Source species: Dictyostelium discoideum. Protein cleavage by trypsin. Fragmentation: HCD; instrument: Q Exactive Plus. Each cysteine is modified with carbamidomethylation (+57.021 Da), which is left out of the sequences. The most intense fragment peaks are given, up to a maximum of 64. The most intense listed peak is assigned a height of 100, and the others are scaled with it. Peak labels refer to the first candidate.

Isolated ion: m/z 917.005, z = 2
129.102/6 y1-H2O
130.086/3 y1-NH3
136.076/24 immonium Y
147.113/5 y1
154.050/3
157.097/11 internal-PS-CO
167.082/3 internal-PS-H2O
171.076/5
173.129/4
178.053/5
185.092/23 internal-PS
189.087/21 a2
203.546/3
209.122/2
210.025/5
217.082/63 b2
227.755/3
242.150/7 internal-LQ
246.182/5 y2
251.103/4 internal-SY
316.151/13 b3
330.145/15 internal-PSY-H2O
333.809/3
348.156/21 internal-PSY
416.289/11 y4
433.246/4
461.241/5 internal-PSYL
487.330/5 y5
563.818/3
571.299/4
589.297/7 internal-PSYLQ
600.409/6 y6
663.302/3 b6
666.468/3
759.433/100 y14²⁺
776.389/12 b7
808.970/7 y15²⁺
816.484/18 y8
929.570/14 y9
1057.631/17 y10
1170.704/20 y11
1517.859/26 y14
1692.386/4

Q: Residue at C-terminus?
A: That is lysine (K).

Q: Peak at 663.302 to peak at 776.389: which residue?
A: A residue mass of 113.084, that of leucine or isoleucine (L/I), matches the observed gap of 113.087.

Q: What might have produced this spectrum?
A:
#1 SEVPSYLQITDIAGLVK (0.99)

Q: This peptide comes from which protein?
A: Obg-like ATPase 1 (DDB_G0268758, Q55ET7), residues 81 to 97.